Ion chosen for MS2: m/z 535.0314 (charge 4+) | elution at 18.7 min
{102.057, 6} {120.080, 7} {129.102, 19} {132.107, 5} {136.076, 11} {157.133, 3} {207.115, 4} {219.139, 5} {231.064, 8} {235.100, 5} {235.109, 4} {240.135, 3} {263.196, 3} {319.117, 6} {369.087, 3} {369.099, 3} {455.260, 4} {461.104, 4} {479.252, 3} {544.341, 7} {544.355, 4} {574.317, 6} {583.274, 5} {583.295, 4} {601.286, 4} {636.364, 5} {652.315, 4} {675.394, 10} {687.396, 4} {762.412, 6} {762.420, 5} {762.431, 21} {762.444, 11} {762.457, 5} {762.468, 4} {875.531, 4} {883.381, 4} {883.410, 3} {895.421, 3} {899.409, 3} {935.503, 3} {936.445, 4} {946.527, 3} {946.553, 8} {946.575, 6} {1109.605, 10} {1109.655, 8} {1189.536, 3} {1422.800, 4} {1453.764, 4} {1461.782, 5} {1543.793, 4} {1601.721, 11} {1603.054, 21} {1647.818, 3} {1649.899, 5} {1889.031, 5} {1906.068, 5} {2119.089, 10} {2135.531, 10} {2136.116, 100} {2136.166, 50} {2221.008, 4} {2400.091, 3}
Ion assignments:
544.355 → y5
675.394 → y6
762.431 → y7
875.531 → y8
946.553 → y9
1109.605 → y10
1422.800 → y13
1649.899 → y15
636.364 → y17^3+
231.064 → b2
601.286 → b5
1889.031 → y17-18
583.274 → b5-18
883.381 → b8-17
1647.818 → b15-17
102.057 → imm. E
136.076 → imm. Y
Best hit: DDEKLNNAKYAISMARKIG
Match probability: 0.90
Other possibilities: none found
Mods: none; Explained intensity: 23%; Cleavages seen: 10 of 18; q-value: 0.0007; From protein: Plastin-2 (LCP1, P13796)

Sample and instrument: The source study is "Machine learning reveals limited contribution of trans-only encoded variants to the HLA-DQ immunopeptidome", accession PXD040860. Taxonomy: Homo sapiens. Recorded for this sample: run type: fraction series; strain: IHW09075; material: HLA-homozygous B lymphoblastoid cells; medium: RPMI with 15% fetal bovine serum and sodium pyruvate; extract: HLA-DQ-bound peptides (SPVL3 antibody affinity eluate); fraction: RP-HPLC fraction 21. Protease: none. Instrument | TripleTOF 5600.